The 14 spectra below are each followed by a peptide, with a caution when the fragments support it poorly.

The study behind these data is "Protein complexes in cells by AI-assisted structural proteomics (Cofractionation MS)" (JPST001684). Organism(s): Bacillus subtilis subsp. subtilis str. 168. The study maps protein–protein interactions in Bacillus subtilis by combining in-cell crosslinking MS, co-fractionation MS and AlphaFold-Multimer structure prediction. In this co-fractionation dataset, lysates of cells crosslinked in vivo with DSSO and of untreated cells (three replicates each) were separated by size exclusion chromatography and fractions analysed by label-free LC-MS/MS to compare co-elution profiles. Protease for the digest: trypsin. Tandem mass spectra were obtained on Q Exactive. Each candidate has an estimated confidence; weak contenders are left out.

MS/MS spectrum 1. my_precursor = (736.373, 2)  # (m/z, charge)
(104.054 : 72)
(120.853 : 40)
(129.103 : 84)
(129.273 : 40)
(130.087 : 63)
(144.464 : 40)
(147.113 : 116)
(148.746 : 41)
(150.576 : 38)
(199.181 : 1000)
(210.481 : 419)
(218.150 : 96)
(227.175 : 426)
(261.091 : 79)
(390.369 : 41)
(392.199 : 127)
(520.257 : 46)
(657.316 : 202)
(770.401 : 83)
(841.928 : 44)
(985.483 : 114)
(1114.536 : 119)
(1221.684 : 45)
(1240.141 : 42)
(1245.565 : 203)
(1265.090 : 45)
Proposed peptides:
1. LIMENTLHQC[+71.0371]AK, probable
Protein: RsbT co-antagonist protein RsbRC (rsbRC, O31856)
Identified fragments: {"y1": 147.11, "y2": 218.15, "y3": 392.20, "y4": 520.26, "y5": 657.32, "y6": 770.40, "y8": 985.48, "y9": 1114.54, "y10": 1245.57, "b2": 227.18, "y1-18": 129.10, "y1-17": 130.09, "a2": 199.18, "int ME": 261.09, "Imm-M": 104.05}

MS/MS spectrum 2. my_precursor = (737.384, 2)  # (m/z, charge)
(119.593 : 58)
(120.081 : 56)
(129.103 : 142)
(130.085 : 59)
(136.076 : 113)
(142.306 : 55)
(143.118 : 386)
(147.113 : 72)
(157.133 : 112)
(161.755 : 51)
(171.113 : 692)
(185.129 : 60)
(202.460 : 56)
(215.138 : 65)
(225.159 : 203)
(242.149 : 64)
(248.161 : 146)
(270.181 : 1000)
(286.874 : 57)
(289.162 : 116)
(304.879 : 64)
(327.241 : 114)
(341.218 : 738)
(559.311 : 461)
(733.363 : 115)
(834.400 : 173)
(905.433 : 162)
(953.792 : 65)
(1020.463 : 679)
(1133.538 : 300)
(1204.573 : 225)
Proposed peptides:
1. GLVAIDATC[+71.0371]PDVTK, probable
Protein: 4-hydroxy-3-methylbut-2-enyl diphosphate reductase (ispH, P54473)
Identified fragments: {"y1": 147.11, "y2": 248.16, "y5": 559.31, "y6": 733.36, "y7": 834.40, "y8": 905.43, "y9": 1020.46, "y10": 1133.54, "y11": 1204.57, "b2": 171.11, "b3": 270.18, "b4": 341.22, "y1-18": 129.10, "y1-17": 130.09, "a2": 143.12, "int AI-28": 157.13, "int AI": 185.13}

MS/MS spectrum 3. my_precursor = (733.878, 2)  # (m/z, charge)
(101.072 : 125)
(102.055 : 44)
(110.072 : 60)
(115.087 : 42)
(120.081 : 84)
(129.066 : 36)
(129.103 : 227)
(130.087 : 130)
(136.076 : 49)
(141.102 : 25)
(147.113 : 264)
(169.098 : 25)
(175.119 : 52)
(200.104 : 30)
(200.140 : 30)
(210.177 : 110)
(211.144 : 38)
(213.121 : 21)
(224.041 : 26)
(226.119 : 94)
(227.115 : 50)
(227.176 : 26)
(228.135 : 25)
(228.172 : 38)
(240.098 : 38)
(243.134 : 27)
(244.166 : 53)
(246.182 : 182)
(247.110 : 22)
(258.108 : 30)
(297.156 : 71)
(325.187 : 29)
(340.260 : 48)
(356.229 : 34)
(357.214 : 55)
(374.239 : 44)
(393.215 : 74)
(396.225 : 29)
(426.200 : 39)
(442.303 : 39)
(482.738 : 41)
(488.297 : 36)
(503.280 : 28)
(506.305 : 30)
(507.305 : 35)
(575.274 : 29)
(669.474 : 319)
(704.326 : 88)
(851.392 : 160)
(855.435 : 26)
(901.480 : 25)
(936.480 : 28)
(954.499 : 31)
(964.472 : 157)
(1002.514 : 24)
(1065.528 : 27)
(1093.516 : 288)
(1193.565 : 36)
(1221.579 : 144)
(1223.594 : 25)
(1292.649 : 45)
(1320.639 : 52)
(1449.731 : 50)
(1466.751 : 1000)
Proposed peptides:
1. SRTTEEFLEQVK, secure
Modified residues: none; Elemental formula: C63H103N17O23; Share of listed intensity explained: 66%; Protein: Uncharacterized isochorismatase family protein YwoC (ywoC, P94573)
Identified fragments: {"y1": 147.11, "y2": 246.18, "y3": 374.24, "y4": 503.28, "y10": 1223.59, "b5": 575.27, "b6": 704.33, "b7": 851.39, "b7^2": 426.20, "b8": 964.47, "b8^2": 482.74, "b9": 1093.52, "b10": 1221.58, "b11": 1320.64, "y1-18": 129.10, "y1-17": 130.09, "y2-18": 228.17, "y3-18": 356.23, "y3-17": 357.21, "b2-17": 227.12, "a8": 936.48, "a11": 1292.65, "precursor": 1466.75, "Imm-Q": 101.07, "Imm-E": 102.06, "Imm-F": 120.08}

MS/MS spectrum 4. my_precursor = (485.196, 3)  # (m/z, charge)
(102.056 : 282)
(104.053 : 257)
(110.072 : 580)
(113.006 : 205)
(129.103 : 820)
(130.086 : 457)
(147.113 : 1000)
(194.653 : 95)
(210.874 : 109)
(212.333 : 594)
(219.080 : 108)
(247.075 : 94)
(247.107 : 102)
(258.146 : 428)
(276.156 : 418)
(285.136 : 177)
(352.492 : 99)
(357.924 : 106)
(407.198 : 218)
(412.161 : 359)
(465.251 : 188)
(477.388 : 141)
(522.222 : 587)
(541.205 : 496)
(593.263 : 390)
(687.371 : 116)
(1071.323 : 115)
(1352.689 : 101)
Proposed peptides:
1. EYHEC[+71.0371]QADMEK, probable
Protein: Phage shock protein A homolog (ydjF, P54617)
Identified fragments: {"y1": 147.11, "y2": 276.16, "y3": 407.20, "y4": 522.22, "y5": 593.26, "y1-18": 129.10, "y1-17": 130.09, "y2-18": 258.15, "b3-18": 412.16, "b4-18": 541.21, "a1": 102.06, "int DM-28": 219.08, "int DM": 247.08, "Imm-M": 104.05, "Imm-H": 110.07}

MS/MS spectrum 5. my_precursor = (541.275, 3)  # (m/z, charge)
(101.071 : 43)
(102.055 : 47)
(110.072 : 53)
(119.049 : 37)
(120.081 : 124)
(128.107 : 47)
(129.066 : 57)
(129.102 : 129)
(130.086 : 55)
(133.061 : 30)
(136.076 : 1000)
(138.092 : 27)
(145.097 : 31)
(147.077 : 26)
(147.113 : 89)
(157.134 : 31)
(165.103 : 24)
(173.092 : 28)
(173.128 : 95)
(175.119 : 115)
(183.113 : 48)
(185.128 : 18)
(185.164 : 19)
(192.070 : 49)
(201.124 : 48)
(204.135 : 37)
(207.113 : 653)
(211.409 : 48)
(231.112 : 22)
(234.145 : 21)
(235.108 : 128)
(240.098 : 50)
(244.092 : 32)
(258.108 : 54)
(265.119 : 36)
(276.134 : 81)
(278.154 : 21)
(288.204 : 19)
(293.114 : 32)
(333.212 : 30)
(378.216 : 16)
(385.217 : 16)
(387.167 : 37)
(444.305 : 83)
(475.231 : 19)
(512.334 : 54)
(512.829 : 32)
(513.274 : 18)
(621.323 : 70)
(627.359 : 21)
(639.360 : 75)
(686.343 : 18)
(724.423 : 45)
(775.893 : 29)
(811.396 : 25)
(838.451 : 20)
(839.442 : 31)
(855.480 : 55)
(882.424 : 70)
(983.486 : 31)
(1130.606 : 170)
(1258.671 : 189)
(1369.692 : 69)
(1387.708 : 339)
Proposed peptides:
1. AYEQFQAQPDRLR, secure
Modified residues: none; Elemental formula: C71H108N22O22; Share of listed intensity explained: 69%; Protein: NAD-dependent malic enzyme 2 (maeA, P45868)
Identified fragments: {"y1": 175.12, "y2": 288.20, "y3": 444.31, "y7": 855.48, "y9": 1130.61, "y10": 1258.67, "y11": 1387.71, "y12^2": 775.89, "b2": 235.11, "y5-17": 639.36, "y7-17": 838.45, "y10-17^2": 621.32, "y11-18": 1369.69, "a2": 207.11, "int EQ-18": 240.10, "int EQ": 258.11, "int YE-28": 265.12, "int QF": 276.13, "int YE": 293.11, "int DRL": 385.22, "int QFQA": 475.23, "Imm-Q": 101.07, "Imm-E": 102.06, "Imm-F": 120.08, "Imm-Y": 136.08}

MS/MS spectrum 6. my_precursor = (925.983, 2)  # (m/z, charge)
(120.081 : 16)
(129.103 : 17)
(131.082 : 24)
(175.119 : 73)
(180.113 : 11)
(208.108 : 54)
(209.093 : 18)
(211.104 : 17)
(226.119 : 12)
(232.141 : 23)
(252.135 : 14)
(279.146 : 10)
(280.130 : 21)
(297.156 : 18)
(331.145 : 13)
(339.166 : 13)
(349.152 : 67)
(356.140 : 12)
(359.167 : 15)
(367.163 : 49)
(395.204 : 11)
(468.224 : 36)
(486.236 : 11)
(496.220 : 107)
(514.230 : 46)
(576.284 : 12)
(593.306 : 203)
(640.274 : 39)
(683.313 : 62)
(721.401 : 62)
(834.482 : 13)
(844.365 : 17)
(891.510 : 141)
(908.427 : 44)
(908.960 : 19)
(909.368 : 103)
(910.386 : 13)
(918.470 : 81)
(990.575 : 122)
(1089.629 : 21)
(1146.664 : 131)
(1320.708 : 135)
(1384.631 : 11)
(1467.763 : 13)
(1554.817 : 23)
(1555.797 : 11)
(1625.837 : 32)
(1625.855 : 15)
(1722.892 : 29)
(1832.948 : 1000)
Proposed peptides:
1. QPASFC[+71.0371]GVVGLKPTYGR, probable
Protein: Glutamyl-tRNA(Gln) amidotransferase subunit A (gatA, O06491)
Identified fragments: {"y1": 175.12, "y2": 232.14, "y3": 395.20, "y5": 593.31, "y6": 721.40, "y7": 834.48, "y8": 891.51, "y9": 990.58, "y10": 1089.63, "y11": 1146.66, "y12": 1320.71, "y13": 1467.76, "y14": 1554.82, "y15": 1625.86, "y16": 1722.89, "b2": 226.12, "b3": 297.16, "y5-17": 576.28, "b2-18": 208.11, "b2-17": 209.09, "b3-18": 279.15, "b3-17": 280.13, "b4-17": 367.16, "b5-17": 514.23, "b8-17": 844.37, "int C[+71.0371]GV": 331.15, "Imm-F": 120.08}

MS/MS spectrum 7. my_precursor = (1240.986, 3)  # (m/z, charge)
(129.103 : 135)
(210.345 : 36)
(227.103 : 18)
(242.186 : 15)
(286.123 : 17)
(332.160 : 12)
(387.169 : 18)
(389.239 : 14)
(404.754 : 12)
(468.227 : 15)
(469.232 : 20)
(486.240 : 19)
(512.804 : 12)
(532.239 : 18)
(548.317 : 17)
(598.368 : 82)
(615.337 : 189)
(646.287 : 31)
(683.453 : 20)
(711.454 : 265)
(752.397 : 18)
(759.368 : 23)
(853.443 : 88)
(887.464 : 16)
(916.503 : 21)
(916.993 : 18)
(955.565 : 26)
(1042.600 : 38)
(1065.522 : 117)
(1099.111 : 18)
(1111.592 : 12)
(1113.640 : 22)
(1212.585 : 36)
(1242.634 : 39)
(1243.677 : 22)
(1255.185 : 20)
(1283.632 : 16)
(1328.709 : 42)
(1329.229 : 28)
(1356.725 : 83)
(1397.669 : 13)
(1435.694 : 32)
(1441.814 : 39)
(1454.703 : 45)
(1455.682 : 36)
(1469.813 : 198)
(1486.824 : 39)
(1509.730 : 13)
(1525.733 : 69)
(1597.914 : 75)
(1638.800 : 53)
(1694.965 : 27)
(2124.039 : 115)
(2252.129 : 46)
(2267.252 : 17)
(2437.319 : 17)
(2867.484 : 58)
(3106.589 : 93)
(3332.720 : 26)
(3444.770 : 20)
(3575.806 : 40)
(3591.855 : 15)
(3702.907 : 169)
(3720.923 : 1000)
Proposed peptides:
1. RNITILPFSAENIKPGMTVIAGNAFPDTHPEIEK, secure
Modified residues: none; Elemental formula: C167H266N44O50S; Share of listed intensity explained: 82%; Protein: UDP-N-acetylmuramate--L-alanine ligase (murC, P40778)
Identified fragments: {"y3": 389.24, "y5": 615.34, "y6": 752.40, "y7": 853.44, "y9": 1065.52, "y10": 1212.59, "y11": 1283.63, "y12": 1397.67, "y13": 1454.70, "y14": 1525.73, "y15": 1638.80, "y20": 2124.04, "y21": 2252.13, "b5": 598.37, "b6": 711.45, "b7^2": 404.75, "b8": 955.57, "b9": 1042.60, "b10": 1113.64, "b12": 1356.73, "b13": 1469.81, "b14": 1597.91, "b15": 1694.97, "b21": 2267.25, "b24^2": 1255.19, "b25^2": 1328.71, "b29": 3106.59, "b31": 3332.72, "y1-18": 129.10, "b9-18^2": 512.80, "b10-18^2": 548.32, "a6": 683.45, "a13": 1441.81, "precursor": 3720.92, "int PE": 227.10, "int IK": 242.19, "int PGM": 286.12, "int PFS": 332.16, "int PGMT": 387.17, "int PEIE": 469.23, "int PGMTV": 486.24, "int PFSAE": 532.24, "int PFSAEN": 646.29}

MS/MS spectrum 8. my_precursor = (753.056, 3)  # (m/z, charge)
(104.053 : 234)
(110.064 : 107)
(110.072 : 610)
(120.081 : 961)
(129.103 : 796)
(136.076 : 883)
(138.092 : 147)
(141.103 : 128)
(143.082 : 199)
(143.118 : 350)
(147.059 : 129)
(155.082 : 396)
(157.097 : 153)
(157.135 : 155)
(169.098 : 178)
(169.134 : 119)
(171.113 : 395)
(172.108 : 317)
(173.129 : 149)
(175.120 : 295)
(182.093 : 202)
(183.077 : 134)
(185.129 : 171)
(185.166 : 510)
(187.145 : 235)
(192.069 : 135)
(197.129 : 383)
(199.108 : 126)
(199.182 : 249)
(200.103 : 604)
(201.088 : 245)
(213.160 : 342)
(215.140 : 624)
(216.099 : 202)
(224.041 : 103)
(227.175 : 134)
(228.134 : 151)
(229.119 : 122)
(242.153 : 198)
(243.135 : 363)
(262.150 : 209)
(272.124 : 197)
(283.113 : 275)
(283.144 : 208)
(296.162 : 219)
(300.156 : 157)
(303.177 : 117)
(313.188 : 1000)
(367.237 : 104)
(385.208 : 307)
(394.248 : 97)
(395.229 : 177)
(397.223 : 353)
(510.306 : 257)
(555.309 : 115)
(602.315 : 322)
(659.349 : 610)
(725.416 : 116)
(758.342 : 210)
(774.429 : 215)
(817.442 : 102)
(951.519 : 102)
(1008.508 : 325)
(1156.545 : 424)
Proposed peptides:
1. ALQIELGISEPADNFGPTTQR, probable
Modified residues: none; Elemental formula: C98H157N27O34; Share of listed intensity explained: 25%; Protein: Uncharacterized protein YbfG (ybfG, O31447)
Identified fragments: {"y1": 175.12, "y2": 303.18, "y5": 602.32, "y6": 659.35, "b2": 185.13, "b3": 313.19, "b5": 555.31, "b7": 725.42, "y14-17^2": 758.34, "b3-17": 296.16, "a2": 157.14, "int ELG": 300.16, "Imm-F": 120.08}

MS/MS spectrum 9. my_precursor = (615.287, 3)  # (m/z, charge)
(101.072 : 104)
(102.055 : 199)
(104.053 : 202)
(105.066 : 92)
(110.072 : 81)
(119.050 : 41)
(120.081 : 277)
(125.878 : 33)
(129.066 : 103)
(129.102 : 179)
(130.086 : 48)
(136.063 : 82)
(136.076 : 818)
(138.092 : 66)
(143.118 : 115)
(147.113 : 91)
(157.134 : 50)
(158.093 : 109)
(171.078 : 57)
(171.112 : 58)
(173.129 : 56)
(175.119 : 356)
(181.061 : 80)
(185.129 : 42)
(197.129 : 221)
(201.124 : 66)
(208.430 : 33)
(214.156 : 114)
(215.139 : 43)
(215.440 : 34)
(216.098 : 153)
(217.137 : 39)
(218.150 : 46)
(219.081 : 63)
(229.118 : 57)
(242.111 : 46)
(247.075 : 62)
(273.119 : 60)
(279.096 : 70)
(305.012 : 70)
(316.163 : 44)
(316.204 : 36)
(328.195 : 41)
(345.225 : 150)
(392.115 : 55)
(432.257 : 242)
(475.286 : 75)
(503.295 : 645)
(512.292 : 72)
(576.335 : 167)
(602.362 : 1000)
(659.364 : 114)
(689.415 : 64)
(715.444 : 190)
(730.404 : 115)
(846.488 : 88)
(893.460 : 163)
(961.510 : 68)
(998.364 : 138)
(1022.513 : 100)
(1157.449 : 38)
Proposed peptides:
1. SQGADSSSFDM[Oxidation]IVASGLR, probable
Modified residues: oxidation on M11; Elemental formula: C75H122N22O30S; Share of listed intensity explained: 47%; Protein: Uncharacterized peptidase YqhT (yqhT, P54518)
Identified fragments: {"y1": 175.12, "y3": 345.23, "y4": 432.26, "y5": 503.30, "y6": 602.36, "y7": 715.44, "b2": 216.10, "b3": 273.12, "y1-17": 158.09, "y3-17": 328.20, "int GA": 129.07, "int VA-28": 143.12, "int VA": 171.11, "Imm-Q": 101.07, "Imm-M": 104.05, "Imm-F": 120.08}

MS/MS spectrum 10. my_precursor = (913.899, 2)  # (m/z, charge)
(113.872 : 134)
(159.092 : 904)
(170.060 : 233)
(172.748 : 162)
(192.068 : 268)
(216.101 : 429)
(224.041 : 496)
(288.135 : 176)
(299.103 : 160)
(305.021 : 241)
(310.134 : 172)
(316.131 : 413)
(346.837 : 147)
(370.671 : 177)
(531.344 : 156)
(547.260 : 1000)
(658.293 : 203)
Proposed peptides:
1. WESAGADGYTIEPC[+71.0371]EK, uncertain
Identified fragments: {"y4": 547.26, "b2": 316.13, "y5-18": 658.29, "a2": 288.14, "Imm-W": 159.09}

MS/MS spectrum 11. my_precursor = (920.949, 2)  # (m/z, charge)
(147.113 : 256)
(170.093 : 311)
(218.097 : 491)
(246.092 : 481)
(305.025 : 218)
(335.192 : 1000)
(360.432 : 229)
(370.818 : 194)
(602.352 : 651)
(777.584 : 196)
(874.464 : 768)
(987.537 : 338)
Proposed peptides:
1. NMSNFM[Oxidation]IIGNTPAVSTK, probable
Modified residues: oxidation on M6; Elemental formula: C78H129N21O26S2; Share of listed intensity explained: 71%; Protein: N-acetylmuramoyl-L-alanine amidase LytC (lytC, Q02114)
Identified fragments: {"y1": 147.11, "y3": 335.19, "y6": 602.35, "y9": 874.46, "b2": 246.09, "a2": 218.10}

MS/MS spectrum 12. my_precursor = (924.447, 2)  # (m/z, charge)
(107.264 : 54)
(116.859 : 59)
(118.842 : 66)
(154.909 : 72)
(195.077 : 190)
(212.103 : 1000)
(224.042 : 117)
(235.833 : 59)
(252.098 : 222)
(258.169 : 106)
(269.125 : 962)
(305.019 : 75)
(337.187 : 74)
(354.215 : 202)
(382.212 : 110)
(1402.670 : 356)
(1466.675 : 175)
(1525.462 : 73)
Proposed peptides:
1. NPGIPYENIM[Oxidation]VQEAEK, uncertain
Identified fragments: {"y12": 1466.68, "b2": 212.10, "b3": 269.13, "b4": 382.21, "b2-17": 195.08, "b3-17": 252.10, "a4": 354.22}

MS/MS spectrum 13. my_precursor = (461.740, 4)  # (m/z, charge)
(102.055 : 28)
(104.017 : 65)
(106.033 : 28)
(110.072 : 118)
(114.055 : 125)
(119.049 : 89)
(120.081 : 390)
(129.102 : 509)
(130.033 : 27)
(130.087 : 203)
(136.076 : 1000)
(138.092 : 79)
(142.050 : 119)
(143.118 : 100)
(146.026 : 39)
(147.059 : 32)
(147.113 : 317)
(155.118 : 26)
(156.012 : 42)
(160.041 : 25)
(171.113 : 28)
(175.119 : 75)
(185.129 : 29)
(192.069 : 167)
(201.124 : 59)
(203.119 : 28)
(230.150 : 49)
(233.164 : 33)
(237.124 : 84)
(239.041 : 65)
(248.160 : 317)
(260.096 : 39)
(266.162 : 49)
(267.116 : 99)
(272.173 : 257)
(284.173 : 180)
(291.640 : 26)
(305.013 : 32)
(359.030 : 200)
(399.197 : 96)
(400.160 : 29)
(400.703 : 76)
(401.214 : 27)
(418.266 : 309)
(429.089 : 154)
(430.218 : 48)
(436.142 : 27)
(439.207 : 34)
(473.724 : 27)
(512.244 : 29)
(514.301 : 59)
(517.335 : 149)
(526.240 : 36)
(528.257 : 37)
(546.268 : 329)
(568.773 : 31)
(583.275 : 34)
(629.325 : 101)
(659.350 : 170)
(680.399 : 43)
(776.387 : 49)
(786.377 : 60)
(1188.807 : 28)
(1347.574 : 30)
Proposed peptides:
1. KTNFRDDC[+71.0371]LYVGITK, probable
Protein: NAD kinase 2 (nadK2, O34934)
Identified fragments: {"y1": 147.11, "y2": 248.16, "y4": 418.27, "y5": 517.34, "y6": 680.40, "b2": 230.15, "b7^2": 439.21, "b8^2": 526.24, "y1-18": 129.10, "y1-17": 130.09, "y4-17^2": 201.12, "int GI-28": 143.12, "int GI": 171.11, "Imm-F": 120.08, "Imm-Y": 136.08}

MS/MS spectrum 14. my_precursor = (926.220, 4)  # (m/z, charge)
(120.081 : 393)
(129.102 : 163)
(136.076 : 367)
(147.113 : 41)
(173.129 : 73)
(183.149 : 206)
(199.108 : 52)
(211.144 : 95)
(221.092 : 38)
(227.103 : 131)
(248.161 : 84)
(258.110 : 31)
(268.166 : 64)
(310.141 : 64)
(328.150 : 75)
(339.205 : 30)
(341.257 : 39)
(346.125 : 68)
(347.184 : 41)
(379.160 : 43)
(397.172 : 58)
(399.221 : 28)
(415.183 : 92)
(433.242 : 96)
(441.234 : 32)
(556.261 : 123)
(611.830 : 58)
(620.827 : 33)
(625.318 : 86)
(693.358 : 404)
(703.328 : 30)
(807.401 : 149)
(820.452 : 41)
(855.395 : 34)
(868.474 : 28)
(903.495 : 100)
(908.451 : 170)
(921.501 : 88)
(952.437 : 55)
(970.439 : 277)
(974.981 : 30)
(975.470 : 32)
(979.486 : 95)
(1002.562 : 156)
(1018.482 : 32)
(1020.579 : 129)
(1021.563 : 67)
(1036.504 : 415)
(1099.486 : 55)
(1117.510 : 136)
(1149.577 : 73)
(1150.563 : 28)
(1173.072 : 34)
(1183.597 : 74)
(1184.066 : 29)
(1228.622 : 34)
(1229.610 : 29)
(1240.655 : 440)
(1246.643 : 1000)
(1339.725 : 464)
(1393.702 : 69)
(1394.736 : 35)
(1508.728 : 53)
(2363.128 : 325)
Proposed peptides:
1. KIVFSSSATVYGVPETSPITEDFPLGATNPYGQTK, secure
Modified residues: none; Elemental formula: C168H257N39O55; Share of listed intensity explained: 87%; Protein: UDP-glucose 4-epimerase (galE, P55180)
Identified fragments: {"y1": 147.11, "y2": 248.16, "y4": 433.24, "y6": 693.36, "y6^2": 347.18, "y7": 807.40, "y8": 908.45, "y9": 979.49, "y10": 1036.50, "y11": 1149.58, "y12": 1246.64, "y13": 1393.70, "y14": 1508.73, "y18^2": 974.98, "y19^2": 1018.48, "y22": 2363.13, "b3": 341.26, "b8": 820.45, "b9": 921.50, "b10": 1020.58, "b12": 1240.66, "b12^2": 620.83, "b13": 1339.73, "b23^2": 1228.62, "y1-18": 129.10, "y12-17": 1229.61, "y22-18^2": 1173.07, "b9-18": 903.50, "b10-18": 1002.56, "b12-18^2": 611.83, "int PI-28": 183.15, "int PE-28": 199.11, "int PI": 211.14, "int YG": 221.09, "int PE": 227.10, "int PLG": 268.17, "int PET-18": 310.14, "int PET": 328.15, "int PLGA": 339.21, "int TED": 346.13, "int TSPI": 399.22, "int PETS": 415.18, "int PITE": 441.23, "int PITED": 556.26, "int PETSPI": 625.32, "int PITEDF": 703.33, "Imm-F": 120.08, "Imm-Y": 136.08}